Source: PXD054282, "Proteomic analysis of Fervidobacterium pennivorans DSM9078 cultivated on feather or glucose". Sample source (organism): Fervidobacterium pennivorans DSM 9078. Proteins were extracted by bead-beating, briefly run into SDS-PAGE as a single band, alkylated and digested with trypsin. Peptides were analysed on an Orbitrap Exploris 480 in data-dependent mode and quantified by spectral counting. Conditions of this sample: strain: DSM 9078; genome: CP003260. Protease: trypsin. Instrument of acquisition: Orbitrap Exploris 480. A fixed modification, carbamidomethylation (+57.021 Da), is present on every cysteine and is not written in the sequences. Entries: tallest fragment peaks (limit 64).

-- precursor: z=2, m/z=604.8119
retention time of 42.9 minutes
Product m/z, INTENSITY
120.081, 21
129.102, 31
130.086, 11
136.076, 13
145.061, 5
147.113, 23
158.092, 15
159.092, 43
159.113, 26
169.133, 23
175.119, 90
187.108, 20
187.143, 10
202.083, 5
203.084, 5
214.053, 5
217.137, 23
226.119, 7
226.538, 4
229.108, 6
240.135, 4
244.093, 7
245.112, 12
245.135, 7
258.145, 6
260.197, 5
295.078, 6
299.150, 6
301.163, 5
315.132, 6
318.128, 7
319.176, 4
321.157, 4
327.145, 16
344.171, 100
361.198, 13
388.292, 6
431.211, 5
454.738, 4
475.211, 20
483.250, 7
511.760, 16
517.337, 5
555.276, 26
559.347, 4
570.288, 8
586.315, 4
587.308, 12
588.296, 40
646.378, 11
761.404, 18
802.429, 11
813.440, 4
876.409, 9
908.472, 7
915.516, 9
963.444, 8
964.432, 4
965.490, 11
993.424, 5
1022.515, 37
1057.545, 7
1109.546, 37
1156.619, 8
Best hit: VSGGFDEEKIK - 99%
PTMs: none
Formula: C53H85N13O19
Precursor mass error: +0.6 ppm
Bond coverage: 10 of 10
Organism: Fervidobacterium pennivorans
Specificity: one end was not made by the enzyme
Ions assigned: 1022.515 = y9+, 1109.546 = y10+, 129.102 = y1-H2O+, 159.113 = a2+, 555.276 = y10++, 147.113 = y1+, 120.081 = immonium F, 475.211 = b9++, 187.108 = b2+, 761.404 = y6+, 511.760 = y9++, 646.378 = y5+, 965.490 = y8+, 130.086 = y1-NH3+, 908.472 = y7+, 483.250 = y8++, 226.119 = b3-H2O+, 388.292 = y3+, 517.337 = y4+, 260.197 = y2+, 202.083 = int(SGG), 454.738 = y7++